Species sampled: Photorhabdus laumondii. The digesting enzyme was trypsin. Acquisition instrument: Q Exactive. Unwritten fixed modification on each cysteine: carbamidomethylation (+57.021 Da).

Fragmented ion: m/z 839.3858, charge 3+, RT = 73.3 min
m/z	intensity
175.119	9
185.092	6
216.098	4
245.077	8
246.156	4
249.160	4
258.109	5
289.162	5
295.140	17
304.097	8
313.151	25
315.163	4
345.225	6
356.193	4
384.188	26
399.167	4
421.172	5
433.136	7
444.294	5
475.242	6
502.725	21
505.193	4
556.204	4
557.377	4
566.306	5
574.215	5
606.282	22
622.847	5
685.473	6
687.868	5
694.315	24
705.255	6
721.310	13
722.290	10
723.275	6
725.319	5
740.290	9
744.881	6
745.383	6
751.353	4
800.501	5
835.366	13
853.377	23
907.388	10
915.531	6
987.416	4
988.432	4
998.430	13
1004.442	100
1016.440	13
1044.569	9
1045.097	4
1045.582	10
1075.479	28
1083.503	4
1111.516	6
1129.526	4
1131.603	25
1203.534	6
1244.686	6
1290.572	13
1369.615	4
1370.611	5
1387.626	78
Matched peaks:
- y1, 175.119
- y2, 289.162
- y3, 475.242
- y4, 606.282
- y5, 721.310
- y6, 907.388
- y7, 1004.442
- y7 2+, 502.725
- y8, 1075.479
- y9, 1203.534
- y10, 1290.572
- y11, 1387.626
- y11 2+, 694.315
- b2, 258.109
- b3, 421.172
- b6, 740.290
- b7, 853.377
- b8, 1016.440
- b9, 1129.526
- y7-NH3, 987.416
- y11-H2O, 1369.615
- b4-NH3, 505.193
- b7-H2O, 835.366
- b8-H2O, 998.430
- b9-H2O, 1111.516
- a8, 988.432
- int. PS, 185.092
- int. SQ, 216.098
- int. PSQ-H2O, 295.140
- int. PSQ, 313.151
- int. PSQA, 384.188
- int. PWD, 399.167
- y11-H2O M+1, 1370.611
Plausible peptides:
1. QEYTSMLYIPSQAPWDMWNR (very high)
PTMs: none | Elemental formula: C114H162N28O33S2 | Error: +2.2 ppm | Share of listed intensity explained: 73% | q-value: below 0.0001 | From protein: Chaperone protein HtpG (htpG, Q7N0P4) | Protein positions: 275-294 | Taxon: Photorhabdus laumondii | Neutral mass: 2515.136 Da